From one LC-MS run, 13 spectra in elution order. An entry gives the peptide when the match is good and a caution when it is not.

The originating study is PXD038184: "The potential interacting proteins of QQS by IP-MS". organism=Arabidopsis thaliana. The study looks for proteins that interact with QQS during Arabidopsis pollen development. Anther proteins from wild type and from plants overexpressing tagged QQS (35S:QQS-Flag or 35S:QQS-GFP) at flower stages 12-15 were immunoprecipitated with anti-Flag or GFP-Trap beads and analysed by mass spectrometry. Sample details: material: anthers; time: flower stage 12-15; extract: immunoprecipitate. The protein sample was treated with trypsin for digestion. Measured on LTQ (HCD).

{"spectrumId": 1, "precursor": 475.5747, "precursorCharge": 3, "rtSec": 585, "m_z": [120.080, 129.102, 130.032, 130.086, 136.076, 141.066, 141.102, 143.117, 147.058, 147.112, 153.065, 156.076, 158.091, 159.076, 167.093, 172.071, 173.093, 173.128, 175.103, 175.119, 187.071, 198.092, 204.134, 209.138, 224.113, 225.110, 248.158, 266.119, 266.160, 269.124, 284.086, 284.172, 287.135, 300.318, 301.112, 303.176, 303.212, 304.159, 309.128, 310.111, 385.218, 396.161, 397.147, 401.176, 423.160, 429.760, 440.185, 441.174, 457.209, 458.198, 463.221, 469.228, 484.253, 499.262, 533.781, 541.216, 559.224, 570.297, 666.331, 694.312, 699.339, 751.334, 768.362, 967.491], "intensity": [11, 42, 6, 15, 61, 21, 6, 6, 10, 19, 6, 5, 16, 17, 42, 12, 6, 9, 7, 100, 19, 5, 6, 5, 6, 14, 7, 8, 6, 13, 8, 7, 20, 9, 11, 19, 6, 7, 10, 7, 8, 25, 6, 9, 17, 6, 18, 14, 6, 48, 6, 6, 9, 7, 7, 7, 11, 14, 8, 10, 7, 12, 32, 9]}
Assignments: 129.102 (y(1)-H2O), 187.071 (b(2)), 147.112 (y(1)), 159.076 (a(2)), 130.086 (y(1)-NH3), 967.491 (y(8)), 484.253 (y(8) 2+), 666.331 (y(5)), 385.218 (y(3)), 533.781 (y(9) 2+), 248.158 (y(2))
Leading candidate: ADATVTTVH(cam)SHTK (confidence 0.35); alternatively another sequence or form (confidence 0.65)

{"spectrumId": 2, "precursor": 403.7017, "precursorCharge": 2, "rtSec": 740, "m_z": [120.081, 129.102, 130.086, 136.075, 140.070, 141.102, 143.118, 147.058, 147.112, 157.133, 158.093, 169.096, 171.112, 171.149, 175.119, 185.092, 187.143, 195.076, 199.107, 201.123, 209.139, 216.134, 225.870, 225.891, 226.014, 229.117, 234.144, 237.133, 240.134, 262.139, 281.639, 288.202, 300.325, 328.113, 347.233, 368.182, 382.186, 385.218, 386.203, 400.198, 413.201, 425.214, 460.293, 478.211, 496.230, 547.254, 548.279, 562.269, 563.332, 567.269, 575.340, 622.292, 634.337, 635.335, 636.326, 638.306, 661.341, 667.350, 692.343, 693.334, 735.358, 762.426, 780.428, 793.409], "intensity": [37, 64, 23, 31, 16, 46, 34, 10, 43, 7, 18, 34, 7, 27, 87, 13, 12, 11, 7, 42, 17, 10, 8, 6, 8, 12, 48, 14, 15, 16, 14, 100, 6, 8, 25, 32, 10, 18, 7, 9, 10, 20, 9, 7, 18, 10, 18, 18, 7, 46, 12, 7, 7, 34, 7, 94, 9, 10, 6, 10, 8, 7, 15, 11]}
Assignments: 638.306 (y(5)), 175.119 (y(1)), 567.269 (y(4)), 141.102 (a(2)), 120.081 (imm F), 169.096 (b(2)), 368.182 (y(6) 2+), 158.093 (y(1)-NH3), 496.230 (y(3)), 240.134 (b(3)), 735.358 (y(6))
Leading candidate: APAAFC(pam)R (confidence 0.75); alternatively another sequence or form (confidence 0.25)

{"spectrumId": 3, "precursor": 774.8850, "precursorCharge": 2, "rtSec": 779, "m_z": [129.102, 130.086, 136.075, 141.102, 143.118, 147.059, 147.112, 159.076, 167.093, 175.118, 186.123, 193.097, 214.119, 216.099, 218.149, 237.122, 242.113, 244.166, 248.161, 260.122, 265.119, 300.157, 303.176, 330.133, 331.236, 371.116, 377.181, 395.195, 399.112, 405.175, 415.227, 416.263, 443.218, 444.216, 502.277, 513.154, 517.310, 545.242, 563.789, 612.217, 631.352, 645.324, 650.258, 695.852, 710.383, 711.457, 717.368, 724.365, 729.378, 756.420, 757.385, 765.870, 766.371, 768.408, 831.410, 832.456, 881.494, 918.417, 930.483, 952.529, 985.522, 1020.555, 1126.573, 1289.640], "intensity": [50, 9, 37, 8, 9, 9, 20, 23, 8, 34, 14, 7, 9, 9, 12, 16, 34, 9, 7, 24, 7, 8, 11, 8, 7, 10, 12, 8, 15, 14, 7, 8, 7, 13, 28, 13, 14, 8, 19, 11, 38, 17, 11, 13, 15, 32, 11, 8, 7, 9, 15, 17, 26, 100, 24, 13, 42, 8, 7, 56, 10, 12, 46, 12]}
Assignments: 768.408 (y(6)), 952.529 (y(8)), 1126.573 (y(9)), 881.494 (y(7)), 631.352 (y(5)), 136.075 (imm Y), 175.118 (y(1)), 242.113 (b(3)-H2O), 766.371 (parent-NH3 2+), 260.122 (b(3)), 159.076 (b(2)), 563.789 (y(9) 2+), 765.870 (parent-H2O 2+), 645.324 (y(10) 2+), 237.122 (int. TY-CO), 517.310 (y(4)), 405.175 (b(4)-H2O), 695.852 (y(11) 2+), 1289.640 (y(10)), 650.258 (b(6)-H2O), 303.176 (y(2)), 216.099 (int. NT), 724.365 (y(12) 2+), 918.417 (b(8)), 416.263 (y(3)), 265.119 (int. TY)
Leading candidate: TGTYC(pam)AIHNTIQR (confidence 0.90)
Modifications: propionamide on C5 | Formula: C65H105N21O21S | Precursor error: +2.6 ppm | Explained intensity: 57% | Residues the ladder does not order: none

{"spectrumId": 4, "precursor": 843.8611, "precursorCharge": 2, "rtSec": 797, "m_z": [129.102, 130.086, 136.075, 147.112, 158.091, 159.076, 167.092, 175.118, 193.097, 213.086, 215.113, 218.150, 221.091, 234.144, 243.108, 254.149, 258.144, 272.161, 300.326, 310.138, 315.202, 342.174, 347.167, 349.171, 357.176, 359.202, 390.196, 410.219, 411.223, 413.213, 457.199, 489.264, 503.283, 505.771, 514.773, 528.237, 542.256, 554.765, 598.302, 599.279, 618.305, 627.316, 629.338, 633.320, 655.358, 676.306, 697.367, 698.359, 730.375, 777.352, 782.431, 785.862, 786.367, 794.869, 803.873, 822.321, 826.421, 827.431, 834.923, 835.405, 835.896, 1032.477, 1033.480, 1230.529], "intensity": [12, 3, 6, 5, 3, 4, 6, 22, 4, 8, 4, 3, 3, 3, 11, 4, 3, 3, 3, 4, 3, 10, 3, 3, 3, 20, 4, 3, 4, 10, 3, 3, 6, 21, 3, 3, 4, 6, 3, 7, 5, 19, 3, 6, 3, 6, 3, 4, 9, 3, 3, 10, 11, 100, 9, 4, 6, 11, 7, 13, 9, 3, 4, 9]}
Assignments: 794.869 (parent-H3PO4 2+), 175.118 (y(1)), 505.771 (y(9)-H3PO4 2+), 359.202 (y(3)), 627.316 (y(12)-H3PO4 2+), 342.174 (y(3)-NH3), 1230.529 (b(12)-H3PO4), 554.765 (y(9) 2+), 676.306 (y(12) 2+), 136.075 (imm Y), 193.097 (a(2)), 1033.480 (b(10) isotope), 1032.477 (b(10)), 158.091 (y(1)-NH3), 221.091 (b(2))
Leading candidate: GYDGADSPIRES(ph)PSR (confidence 0.35); alternatively GYDGADSPLRES(ph)PSR (confidence 0.35); alternatively another sequence or form (confidence 0.30)
Mass alone cannot separate the I and L versions.

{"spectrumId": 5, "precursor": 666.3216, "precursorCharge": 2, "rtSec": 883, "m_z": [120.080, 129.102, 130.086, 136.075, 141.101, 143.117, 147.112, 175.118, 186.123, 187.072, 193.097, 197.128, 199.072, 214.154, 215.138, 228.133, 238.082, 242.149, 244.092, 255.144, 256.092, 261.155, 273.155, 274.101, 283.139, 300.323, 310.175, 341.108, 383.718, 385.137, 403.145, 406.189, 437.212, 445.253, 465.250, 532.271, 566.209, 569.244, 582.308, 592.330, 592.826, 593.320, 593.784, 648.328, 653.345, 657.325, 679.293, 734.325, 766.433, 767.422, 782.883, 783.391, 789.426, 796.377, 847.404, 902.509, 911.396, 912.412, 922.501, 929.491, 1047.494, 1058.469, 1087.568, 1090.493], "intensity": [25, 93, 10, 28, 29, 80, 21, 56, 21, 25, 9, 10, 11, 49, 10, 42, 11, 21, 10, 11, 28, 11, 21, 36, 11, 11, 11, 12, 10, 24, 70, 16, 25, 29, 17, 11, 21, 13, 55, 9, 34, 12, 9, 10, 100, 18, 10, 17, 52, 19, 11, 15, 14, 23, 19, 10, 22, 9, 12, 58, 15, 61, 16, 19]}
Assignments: 653.345 (y(6)), 403.145 (b(4)), 929.491 (y(8)), 175.118 (y(1)), 582.308 (y(5)), 766.433 (y(7)), 274.101 (b(3)), 445.253 (y(4)), 136.075 (imm Y), 256.092 (b(3)-H2O), 187.072 (int. GE), 385.137 (b(4)-H2O), 566.209 (b(5)), 465.250 (y(8) 2+), 199.072 (b(2)-H2O), 383.718 (y(7) 2+), 679.293 (b(6))
Leading candidate: (fo)-TSGEYLAHNGVR (confidence 0.85); alternatively another sequence or form (confidence 0.15)
Modifications: formylation on the N-terminus | Formula: C56H86N18O20 | Precursor error: +1.6 ppm | Explained intensity: 39% | Residues the ladder does not order: T1-G3, N9-V11

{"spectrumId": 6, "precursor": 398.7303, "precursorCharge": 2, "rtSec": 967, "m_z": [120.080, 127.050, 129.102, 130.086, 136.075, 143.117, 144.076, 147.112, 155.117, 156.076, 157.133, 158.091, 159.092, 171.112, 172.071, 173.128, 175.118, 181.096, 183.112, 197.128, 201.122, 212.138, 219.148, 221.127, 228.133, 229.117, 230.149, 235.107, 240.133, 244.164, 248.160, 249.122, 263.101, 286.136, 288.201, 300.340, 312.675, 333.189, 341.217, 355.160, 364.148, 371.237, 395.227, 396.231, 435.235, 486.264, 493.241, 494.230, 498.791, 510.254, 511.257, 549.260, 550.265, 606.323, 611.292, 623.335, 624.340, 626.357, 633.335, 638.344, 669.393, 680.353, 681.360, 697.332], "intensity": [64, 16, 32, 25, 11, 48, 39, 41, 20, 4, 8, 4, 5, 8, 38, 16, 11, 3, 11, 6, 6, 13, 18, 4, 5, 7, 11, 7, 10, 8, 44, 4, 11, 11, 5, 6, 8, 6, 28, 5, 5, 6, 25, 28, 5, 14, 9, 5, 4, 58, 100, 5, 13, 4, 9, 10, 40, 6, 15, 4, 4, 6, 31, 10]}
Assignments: 143.117 (a(1)), 147.112 (y(1)), 129.102 (y(1)-H2O), 341.217 (b(3)), 130.086 (y(1)-NH3), 171.112 (b(1)), 244.164 (y(2)), 228.133 (b(2))
Leading candidate: (cam)-LGIDPPK (confidence 0.55); alternatively another sequence or form (confidence 0.45)

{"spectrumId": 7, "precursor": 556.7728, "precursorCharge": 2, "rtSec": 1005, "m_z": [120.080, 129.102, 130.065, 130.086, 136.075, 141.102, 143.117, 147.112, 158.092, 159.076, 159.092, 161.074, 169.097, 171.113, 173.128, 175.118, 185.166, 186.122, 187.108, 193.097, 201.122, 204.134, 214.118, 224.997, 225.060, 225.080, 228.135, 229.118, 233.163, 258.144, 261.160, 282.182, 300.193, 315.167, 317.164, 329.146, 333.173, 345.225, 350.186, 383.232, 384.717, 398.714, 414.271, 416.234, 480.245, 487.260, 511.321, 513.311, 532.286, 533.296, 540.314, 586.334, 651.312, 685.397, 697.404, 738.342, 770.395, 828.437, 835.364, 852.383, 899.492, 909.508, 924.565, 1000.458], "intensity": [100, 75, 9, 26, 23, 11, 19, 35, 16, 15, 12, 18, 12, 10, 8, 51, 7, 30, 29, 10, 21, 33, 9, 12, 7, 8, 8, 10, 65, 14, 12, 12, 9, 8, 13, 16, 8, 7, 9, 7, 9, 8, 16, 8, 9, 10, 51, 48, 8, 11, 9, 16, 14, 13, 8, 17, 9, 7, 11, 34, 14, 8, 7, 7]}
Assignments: 120.080 (imm F), 129.102 (y(1)-H2O), 233.163 (a(2)), 147.112 (y(1)), 852.383 (y(7)), 130.086 (y(1)-NH3), 738.342 (y(6)), 651.312 (y(5)), 261.160 (b(2)), 835.364 (y(7)-NH3), 480.245 (y(3)), 315.167 (y(2)-H2O), 333.173 (y(2))
Leading candidate: LFNSGNFE(cam)K (confidence 0.75); alternatively another sequence or form (confidence 0.25)

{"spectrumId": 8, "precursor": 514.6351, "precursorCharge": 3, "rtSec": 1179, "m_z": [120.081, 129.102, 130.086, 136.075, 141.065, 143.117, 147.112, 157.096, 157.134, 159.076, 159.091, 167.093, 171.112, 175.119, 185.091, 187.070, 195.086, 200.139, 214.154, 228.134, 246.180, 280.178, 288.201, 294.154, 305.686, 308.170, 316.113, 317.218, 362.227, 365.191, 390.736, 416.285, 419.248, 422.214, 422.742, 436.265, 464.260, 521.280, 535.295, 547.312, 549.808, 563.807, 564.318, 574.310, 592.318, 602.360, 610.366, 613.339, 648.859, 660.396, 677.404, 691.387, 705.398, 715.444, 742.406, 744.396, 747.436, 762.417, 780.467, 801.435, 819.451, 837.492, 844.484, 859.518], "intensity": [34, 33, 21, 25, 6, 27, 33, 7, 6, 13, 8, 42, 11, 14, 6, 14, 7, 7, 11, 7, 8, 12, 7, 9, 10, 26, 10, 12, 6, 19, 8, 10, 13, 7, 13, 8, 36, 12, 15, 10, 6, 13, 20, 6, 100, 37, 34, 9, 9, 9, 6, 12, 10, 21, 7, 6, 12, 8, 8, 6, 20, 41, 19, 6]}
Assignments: 592.318 (b(6)), 167.093 (a(1)), 837.492 (y(9)), 464.260 (b(4)), 610.366 (y(6)), 129.102 (y(1)-H2O), 147.112 (y(1)), 143.117 (int. LG-CO), 308.170 (b(2)), 130.086 (y(1)-NH3), 819.451 (b(9)), 365.191 (b(3)), 535.295 (b(5)), 563.807 (b(12) 2+), 419.248 (y(9) 2+), 317.218 (y(3)), 280.178 (a(2)), 171.112 (int. LG), 416.285 (y(4)), 305.686 (y(6) 2+), 705.398 (b(7)), 613.339 (b(13) 2+), 648.859 (b(14) 2+), 294.154 (int. GHV), 390.736 (y(8) 2+), 780.467 (y(8)), 762.417 (b(8)), 436.265 (a(4)), 246.180 (y(2)), 195.086 (int. GH), 228.134 (int. GVA), 157.096 (int. GV), 362.227 (y(7) 2+), 801.435 (b(9)-H2O), 574.310 (b(6)-H2O), 677.404 (a(7))
Leading candidate: H(cam)LGVAGLGGLGHVAVK (confidence 0.50); alternatively (cam)-HLGVAGLGGLGHVAVK (confidence 0.35)
The fragments leave the site open.

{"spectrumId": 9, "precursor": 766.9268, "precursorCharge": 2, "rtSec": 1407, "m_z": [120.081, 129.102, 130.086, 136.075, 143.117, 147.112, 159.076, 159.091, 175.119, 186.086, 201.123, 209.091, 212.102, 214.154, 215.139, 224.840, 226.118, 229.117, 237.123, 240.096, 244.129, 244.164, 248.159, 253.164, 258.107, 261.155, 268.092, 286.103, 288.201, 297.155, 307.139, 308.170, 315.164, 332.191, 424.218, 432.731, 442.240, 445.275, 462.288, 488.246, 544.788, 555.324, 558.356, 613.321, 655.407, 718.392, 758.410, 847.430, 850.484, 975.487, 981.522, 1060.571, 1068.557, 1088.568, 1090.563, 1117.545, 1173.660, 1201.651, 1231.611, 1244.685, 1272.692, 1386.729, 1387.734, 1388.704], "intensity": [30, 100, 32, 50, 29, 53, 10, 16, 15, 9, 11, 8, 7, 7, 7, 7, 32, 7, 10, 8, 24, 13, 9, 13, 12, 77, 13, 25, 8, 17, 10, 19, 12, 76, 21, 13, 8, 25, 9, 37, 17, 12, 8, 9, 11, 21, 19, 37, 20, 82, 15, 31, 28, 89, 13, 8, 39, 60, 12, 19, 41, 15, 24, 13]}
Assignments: 129.102 (y(1)-H2O), 1088.568 (b(8)), 975.487 (b(7)), 261.155 (y(2)), 332.191 (y(3)), 1201.651 (b(9)), 147.112 (y(1)), 136.075 (imm Y), 1272.692 (b(10)), 1173.660 (a(9)), 847.430 (b(6)), 488.246 (b(7) 2+), 130.086 (y(1)-NH3), 1060.571 (a(8)), 445.275 (y(4)), 1387.734 (b(11) isotope), 244.129 (y(2)-NH3), 718.392 (b(5)), 424.218 (b(6) 2+), 758.410 (parent-NH3 2+), 544.788 (b(8) 2+), 1386.729 (b(11)), 253.164 (b(2)-NH3), 555.324 (b(4)), 315.164 (y(3)-NH3), 258.107 (int. EQ), 186.086 (int. AN), 240.096 (int. EQ-H2O), 558.356 (y(5)), 442.240 (b(3))
Leading candidate: IRD(cam)LYEQLIANK (confidence 0.70); alternatively another sequence or form (confidence 0.30)

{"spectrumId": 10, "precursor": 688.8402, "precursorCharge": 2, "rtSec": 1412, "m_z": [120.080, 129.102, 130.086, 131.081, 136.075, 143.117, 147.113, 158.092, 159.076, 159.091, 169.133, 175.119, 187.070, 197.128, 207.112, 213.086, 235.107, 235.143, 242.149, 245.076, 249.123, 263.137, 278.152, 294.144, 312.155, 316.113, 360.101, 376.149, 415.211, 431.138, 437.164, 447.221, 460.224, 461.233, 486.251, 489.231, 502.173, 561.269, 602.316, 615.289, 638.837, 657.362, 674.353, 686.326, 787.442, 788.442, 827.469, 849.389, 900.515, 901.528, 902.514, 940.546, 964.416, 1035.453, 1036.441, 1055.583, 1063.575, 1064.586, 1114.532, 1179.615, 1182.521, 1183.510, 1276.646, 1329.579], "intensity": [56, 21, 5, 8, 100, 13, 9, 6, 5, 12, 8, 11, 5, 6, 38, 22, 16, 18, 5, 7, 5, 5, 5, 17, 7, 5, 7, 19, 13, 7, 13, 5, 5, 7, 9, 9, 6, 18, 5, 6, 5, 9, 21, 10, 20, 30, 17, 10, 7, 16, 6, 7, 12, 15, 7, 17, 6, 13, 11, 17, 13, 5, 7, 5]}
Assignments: -
Leading candidate: no confident match

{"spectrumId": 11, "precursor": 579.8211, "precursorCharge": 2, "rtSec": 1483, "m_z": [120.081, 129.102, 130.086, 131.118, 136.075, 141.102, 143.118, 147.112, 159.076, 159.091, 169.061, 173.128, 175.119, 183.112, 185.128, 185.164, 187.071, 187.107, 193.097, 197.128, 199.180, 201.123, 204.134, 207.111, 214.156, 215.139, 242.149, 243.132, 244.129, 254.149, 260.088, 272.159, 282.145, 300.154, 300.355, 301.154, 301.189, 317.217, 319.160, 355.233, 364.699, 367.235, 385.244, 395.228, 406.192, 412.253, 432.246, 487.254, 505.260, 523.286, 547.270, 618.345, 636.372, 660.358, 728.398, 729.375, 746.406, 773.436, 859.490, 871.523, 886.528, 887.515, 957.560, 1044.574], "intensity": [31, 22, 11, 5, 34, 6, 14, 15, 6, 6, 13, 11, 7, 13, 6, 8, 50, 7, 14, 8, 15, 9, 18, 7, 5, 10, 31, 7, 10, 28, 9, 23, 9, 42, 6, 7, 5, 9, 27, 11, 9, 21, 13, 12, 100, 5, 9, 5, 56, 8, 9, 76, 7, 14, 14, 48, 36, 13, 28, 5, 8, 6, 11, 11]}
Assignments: 406.192 (y(3)), 618.345 (y(5)), 505.260 (y(4)), 187.071 (b(2)), 729.375 (y(6)-NH3), 300.154 (b(3)), 746.406 (y(6)), 242.149 (int. LQ), 859.490 (y(7)), 319.160 (y(2)), 272.159 (a(3)), 129.102 (y(1)-H2O), 147.112 (y(1)), 728.398 (y(6)-H2O), 169.061 (b(2)-H2O), 395.228 (b(4)-H2O), 355.233 (int. LLQ), 130.086 (y(1)-NH3), 282.145 (b(3)-H2O), 364.699 (y(6)-H2O 2+), 260.088 (int. SD(cam)), 523.286 (b(5)-H2O), 636.372 (b(6)-H2O), 187.107 (int. VS), 301.154 (y(2)-H2O), 159.076 (a(2)), 487.254 (y(4)-H2O), 214.156 (int. LQ-CO), 412.253 (int. GLLQ)
Leading candidate: EGLLQLVSD(cam)K (confidence 0.75); alternatively another sequence or form (confidence 0.25)

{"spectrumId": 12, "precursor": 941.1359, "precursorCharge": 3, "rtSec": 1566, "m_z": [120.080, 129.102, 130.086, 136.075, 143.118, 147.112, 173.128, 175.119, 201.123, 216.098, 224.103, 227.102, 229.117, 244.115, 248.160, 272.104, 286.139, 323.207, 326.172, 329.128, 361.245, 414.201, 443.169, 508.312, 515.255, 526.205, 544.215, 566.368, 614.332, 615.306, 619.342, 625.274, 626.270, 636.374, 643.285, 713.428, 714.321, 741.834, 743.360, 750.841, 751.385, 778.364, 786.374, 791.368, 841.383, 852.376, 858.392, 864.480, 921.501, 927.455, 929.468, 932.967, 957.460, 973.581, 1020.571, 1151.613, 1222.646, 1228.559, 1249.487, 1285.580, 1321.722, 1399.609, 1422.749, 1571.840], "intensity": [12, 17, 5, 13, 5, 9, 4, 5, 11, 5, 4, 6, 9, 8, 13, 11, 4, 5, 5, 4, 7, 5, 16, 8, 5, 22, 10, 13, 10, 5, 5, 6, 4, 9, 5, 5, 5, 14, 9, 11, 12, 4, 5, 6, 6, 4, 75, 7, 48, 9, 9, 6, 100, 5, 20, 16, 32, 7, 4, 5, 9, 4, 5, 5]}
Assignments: 957.460 (b(8)), 858.392 (b(7)), 921.501 (y(8)), 1222.646 (y(11)), 1020.571 (y(9)), 129.102 (y(1)-H2O), 443.169 (int. PC(pam)GN), 1151.613 (y(10)), 741.834 (b(13)-H2O 2+), 248.160 (y(2)), 120.080 (imm F), 272.104 (int. PC(pam)), 750.841 (b(13) 2+), 201.123 (int. TV), 544.215 (int. PC(pam)GNT), 614.332 (b(5)), 636.374 (y(5)), 743.360 (b(6)), 929.468 (a(8)), 229.117 (int. VE), 1321.722 (y(12)), 147.112 (y(1)), 508.312 (y(4)), 1228.559 (b(10)), 864.480 (y(7)), 361.245 (y(3)), 932.967 (y(17) 2+), 791.368 (b(14)-H2O 2+), 130.086 (y(1)-NH3), 1422.749 (y(13)), 1285.580 (b(11)), 643.285 (b(11) 2+), 515.255 (b(4)), 216.098 (int. NT), 619.342 (y(5)-NH3), 1399.609 (b(12)), 329.128 (int. PC(pam)G), 286.139 (int. GLD), 173.128 (int. TV-CO)
Leading candidate: RQETVEDVPC(pam)GNTVAMVGLDQFITK (confidence 0.75); alternatively another sequence or form (confidence 0.25)

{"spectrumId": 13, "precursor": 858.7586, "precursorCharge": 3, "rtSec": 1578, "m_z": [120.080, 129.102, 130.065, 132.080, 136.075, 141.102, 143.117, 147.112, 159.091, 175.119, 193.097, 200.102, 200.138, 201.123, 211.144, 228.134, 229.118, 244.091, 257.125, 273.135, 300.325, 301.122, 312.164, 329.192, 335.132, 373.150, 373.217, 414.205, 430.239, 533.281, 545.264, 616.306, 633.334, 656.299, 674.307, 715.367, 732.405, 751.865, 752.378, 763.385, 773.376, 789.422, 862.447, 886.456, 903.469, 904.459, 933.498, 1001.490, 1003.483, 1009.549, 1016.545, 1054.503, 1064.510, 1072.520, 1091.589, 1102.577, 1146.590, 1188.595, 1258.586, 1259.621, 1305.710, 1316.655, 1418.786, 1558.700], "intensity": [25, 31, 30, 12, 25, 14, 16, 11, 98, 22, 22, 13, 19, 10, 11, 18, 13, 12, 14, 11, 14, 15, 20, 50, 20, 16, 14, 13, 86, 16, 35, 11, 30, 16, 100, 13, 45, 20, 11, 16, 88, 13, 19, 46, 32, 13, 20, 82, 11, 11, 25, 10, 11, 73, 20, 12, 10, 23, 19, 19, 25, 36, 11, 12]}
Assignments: 674.307 (y(6)), 159.091 (imm W), 773.376 (y(7)), 430.239 (y(4)), 1001.490 (y(9)), 1072.520 (y(10)), 329.192 (y(3)), 886.456 (y(8)), 732.405 (b(6)), 1316.655 (b(12)), 545.264 (y(5)), 903.469 (b(8)), 633.334 (b(5)), 136.075 (imm Y), 1016.545 (b(9)), 1188.595 (b(11)), 175.119 (y(1)), 335.132 (int. GYN), 312.164 (y(3)-NH3), 751.865 (b(13) 2+), 200.138 (int. NI-CO), 1258.586 (y(11)), 228.134 (int. NI), 373.150 (int. WAD), 656.299 (y(6)-H2O), 715.367 (b(6)-NH3), 229.118 (int. DL), 789.422 (b(7)), 244.091 (int. DQ), 1558.700 (y(14)), 616.306 (b(5)-NH3), 1064.510 (b(19)-NH3 2+), 273.135 (y(5) 2+), 201.123 (int. DL-CO), 1054.503 (y(10)-H2O)
Leading candidate: (cam)-KGYNIVGNIGDQWADLVEDTPGR (confidence 0.40); alternatively another sequence or form (confidence 0.60)